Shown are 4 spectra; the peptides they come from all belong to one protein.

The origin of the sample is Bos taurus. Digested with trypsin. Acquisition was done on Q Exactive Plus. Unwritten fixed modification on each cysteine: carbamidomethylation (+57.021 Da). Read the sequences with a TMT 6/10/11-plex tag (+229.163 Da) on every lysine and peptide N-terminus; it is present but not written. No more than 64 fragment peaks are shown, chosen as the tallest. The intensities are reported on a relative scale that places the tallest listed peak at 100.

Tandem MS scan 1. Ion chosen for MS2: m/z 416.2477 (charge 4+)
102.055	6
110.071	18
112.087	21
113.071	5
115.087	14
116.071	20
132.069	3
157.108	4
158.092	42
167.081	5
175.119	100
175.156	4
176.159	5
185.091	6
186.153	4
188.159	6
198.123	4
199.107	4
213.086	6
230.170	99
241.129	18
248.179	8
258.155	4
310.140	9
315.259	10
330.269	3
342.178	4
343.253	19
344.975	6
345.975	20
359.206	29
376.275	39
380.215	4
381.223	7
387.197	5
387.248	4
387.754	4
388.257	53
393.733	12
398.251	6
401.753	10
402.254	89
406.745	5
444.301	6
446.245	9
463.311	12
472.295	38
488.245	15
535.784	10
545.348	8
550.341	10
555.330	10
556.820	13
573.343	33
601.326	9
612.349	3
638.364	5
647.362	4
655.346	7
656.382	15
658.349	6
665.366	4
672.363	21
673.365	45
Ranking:
1) ESKPPDSSK 99%
Peak identities:
376.275	y1+
463.311	y2+
550.341	y3+
665.366	y4+
446.245	b2+
402.254	b3++
556.820	b6++
647.362	y4-H2O+
310.140	PPD internal
102.055	imm. E
230.170	cleaved tag

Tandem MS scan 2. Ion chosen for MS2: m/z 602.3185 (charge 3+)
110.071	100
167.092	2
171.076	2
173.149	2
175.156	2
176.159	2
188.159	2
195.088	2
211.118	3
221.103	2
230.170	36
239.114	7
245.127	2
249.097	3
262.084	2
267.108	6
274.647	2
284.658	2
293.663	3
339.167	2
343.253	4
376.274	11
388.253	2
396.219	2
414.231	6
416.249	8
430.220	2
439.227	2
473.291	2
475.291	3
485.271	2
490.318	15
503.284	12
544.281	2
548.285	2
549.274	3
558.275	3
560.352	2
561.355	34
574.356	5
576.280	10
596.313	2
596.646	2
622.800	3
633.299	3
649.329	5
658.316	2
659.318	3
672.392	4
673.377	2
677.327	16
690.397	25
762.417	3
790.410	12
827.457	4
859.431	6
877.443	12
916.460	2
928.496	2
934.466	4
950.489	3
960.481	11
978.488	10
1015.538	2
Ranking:
1) WCTISTHEANK 99%
Peak identities:
376.274	y1+
490.318	y2+
561.355	y3+
690.397	y4+
827.457	y5+
414.231	y5++
928.496	y6+
1015.538	y7+
416.249	b1+
576.280	b2+
677.327	b3+
790.410	b4+
877.443	b5+
978.488	b6+
558.275	b7++
622.800	b8++
658.316	b9++
473.291	y2-NH3+
672.392	y4-H2O+
673.377	y4-NH3+
659.318	b3-H2O+
859.431	b5-H2O+
960.481	b6-H2O+
549.274	b7-H2O++
388.253	a1+
548.285	a2+
649.329	a3+
762.417	a4+
950.489	a6+
596.313	precursor-H2O+++
596.646	precursor-NH3+++
211.118	TH-CO internal
221.103	TH-H2O internal
239.114	TH internal
249.097	HE-H2O internal
262.084	CT internal
267.108	HE internal
439.227	ISTH internal
110.071	imm. H
230.170	cleaved tag

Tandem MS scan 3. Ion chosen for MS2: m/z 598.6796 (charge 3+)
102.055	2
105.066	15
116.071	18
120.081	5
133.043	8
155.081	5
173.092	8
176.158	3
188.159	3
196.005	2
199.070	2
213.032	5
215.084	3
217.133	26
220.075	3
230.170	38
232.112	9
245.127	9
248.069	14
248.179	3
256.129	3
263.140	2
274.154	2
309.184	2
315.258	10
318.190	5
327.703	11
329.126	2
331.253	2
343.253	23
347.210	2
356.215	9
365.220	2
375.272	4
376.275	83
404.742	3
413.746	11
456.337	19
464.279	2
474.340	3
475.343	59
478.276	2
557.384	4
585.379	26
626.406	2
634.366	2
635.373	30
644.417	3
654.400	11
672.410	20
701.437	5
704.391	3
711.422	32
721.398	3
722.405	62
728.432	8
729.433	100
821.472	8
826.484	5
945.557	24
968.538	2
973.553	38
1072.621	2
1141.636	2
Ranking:
1) ILESGPFVSCVK 99%
Peak identities:
376.275	y1+
475.343	y2+
635.373	y3+
318.190	y3++
722.405	y4+
821.472	y5+
968.538	y6+
343.253	b1+
456.337	b2+
585.379	b3+
672.410	b4+
729.433	b5+
826.484	b6+
973.553	b7+
1072.621	b8+
704.391	y4-H2O+
654.400	b4-H2O+
711.422	b5-H2O+
1141.636	b9-H2O+
315.258	a1+
557.384	a3+
644.417	a4+
701.437	a5+
945.557	a7+
155.081	GP internal
217.133	PF-CO internal
220.075	SC-CO internal
245.127	PF internal
248.069	SC internal
102.055	imm. E
120.081	imm. F
133.043	imm. C(cam)
230.170	cleaved tag

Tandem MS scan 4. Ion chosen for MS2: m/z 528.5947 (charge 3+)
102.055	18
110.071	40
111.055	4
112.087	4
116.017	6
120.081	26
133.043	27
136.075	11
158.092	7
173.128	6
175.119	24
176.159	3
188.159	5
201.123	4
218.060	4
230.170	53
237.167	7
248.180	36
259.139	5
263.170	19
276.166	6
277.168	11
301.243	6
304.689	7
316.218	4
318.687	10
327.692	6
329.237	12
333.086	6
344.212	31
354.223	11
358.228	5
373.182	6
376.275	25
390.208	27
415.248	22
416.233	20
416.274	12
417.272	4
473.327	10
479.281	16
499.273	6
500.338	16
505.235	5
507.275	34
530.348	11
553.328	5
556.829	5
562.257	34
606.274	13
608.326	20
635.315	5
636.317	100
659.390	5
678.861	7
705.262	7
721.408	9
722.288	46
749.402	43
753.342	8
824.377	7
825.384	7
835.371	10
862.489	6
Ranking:
1) NYELLCGDNTR 99%
Peak identities:
175.119	y1+
276.166	y2+
390.208	y3+
505.235	y4+
562.257	y5+
722.288	y6+
835.371	y7+
344.212	b1+
507.275	b2+
636.317	b3+
749.402	b4+
862.489	b5+
158.092	y1-NH3+
259.139	y2-NH3+
373.182	y3-NH3+
705.262	y6-NH3+
316.218	a1+
479.281	a2+
608.326	a3+
721.408	a4+
218.060	CG internal
333.086	CGD internal
102.055	imm. E
112.087	imm. R-NH3
133.043	imm. C(cam)
136.075	imm. Y
230.170	cleaved tag

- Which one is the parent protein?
  Serotransferrin (TF, Q29443).

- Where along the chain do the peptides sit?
  WCTISTHEANK (27-37), ILESGPFVSCVK (48-59), NYELLCGDNTR (245-255), ESKPPDSSK (351-359).

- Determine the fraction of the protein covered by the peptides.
  The covered part amounts to 43 of 704 residues (6%).